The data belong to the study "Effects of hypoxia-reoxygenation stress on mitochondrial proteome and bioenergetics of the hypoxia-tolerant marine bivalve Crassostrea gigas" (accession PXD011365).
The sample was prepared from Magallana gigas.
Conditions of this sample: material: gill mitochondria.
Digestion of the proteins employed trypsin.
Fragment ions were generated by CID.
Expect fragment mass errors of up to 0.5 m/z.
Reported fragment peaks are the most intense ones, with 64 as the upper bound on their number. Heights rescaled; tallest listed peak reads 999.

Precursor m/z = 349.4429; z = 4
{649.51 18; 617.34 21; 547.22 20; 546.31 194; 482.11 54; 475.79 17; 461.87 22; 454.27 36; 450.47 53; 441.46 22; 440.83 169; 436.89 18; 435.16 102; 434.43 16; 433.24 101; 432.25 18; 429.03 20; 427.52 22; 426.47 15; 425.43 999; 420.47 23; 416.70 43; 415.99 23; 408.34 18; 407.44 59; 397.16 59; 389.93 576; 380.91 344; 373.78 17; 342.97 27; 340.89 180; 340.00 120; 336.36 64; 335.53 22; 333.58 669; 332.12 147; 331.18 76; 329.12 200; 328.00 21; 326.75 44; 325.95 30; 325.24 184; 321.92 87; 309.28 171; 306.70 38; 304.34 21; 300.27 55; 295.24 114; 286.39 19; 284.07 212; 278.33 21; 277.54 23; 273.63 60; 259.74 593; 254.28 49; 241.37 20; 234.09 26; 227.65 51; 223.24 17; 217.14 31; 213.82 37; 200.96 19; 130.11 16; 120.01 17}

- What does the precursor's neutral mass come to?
  With 1.00728 as the proton mass, (m/z − 1.00728) × 4 = 1393.742 Da.

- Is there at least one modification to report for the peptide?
  Yes, oxidation on M1.

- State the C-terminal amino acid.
  Lysine [K].

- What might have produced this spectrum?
  M(+15.99)REIAEGFLGKK [0.99]

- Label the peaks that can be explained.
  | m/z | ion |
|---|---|
| 284.07 | y8³⁺ |
| 309.28 | b5²⁺ |
| 321.92 | y9³⁺ |
| 325.24 | y6²⁺ |
| 332.12 | y3 |
| 380.91 | y7-H2O²⁺ |
| 389.93 | y7²⁺ |
| 425.43 | y8²⁺ |
| 433.24 | b3 |
| 434.43 | b3 iso1 |
| 546.31 | b4 or y10²⁺ |
| 617.34 | b5 |

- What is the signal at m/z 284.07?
  Peak at m/z 284.07, assigned y8³⁺: the last 8 residues (AEGFLGKK), charge 3+.

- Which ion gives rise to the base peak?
  The peak at m/z 425.43 is y8²⁺: the last 8 residues (AEGFLGKK), charge 2+.